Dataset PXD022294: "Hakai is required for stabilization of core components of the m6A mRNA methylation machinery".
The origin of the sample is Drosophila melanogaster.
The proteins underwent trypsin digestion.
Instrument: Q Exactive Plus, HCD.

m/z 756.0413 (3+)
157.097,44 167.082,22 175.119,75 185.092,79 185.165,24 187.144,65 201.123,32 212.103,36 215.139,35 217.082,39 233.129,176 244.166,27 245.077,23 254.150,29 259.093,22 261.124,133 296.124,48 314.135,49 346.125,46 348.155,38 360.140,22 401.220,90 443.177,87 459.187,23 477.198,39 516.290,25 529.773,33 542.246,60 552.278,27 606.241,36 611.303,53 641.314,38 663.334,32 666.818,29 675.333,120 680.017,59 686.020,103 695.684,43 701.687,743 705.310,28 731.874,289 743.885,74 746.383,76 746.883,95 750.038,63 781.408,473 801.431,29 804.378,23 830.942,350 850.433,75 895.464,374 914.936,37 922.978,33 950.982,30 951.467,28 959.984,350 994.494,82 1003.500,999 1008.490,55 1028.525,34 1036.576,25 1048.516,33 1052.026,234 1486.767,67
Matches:
1. YPSEEVVLQYAADREQVNR [very high]
Mods: none
Chemical formula: C98H152N28O34
Calculated mass: 2265.1026 Da
Error: -0.2 ppm
Stretches of unproven order: A11-D13, R14-E15, Q16-N18
Peak annotations: int. PS-CO at 157.097; int. PS-H2O at 167.082; y1 at 175.119; int. PS at 185.092; int. SE at 217.082; a2 at 233.129; int. EE at 259.093; b2 at 261.124; int. PSE-H2O at 296.124; int. PSE at 314.135; int. SEE at 346.125; b3 at 348.155; y6^2+ at 401.220; int. PSEE at 443.177; b4-H2O at 459.187; b4 at 477.198; y4 at 516.290; y9^2+ at 529.773; int. PSEEV at 542.246; b5 at 606.241; y10^2+ at 611.303; int. PSEEVV at 641.314; y11-NH3^2+ at 666.818; y11^2+ at 675.333; y18^3+ at 701.687; b6 at 705.310; y12^2+ at 731.874; p-H2O^3+ at 750.038; y13^2+ at 781.408; y6 at 801.431; b7 at 804.378; y14^2+ at 830.942; y15^2+ at 895.464; y16-H2O^2+ at 950.982; y16-NH3^2+ at 951.467; y16^2+ at 959.984; y17-H2O^2+ at 994.494; y17^2+ at 1003.500; y18^2+ at 1052.026